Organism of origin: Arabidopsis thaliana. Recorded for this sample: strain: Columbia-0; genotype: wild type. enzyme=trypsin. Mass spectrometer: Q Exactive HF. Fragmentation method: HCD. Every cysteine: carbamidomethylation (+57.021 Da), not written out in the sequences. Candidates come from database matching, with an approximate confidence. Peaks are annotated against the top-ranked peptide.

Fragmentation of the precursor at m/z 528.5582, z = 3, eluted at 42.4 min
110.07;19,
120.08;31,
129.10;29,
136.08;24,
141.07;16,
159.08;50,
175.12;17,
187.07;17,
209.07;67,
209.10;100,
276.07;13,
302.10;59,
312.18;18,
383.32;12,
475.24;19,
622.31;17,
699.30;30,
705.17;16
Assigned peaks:
175.12  y1 +R
699.30  y10++
187.07  b2 +EG
302.10  b3 +D
159.08  a2
136.08  imm. Y
Peptide call: EGDWYCLDPLCR (prob. 0.40); else none of these (prob. 0.60)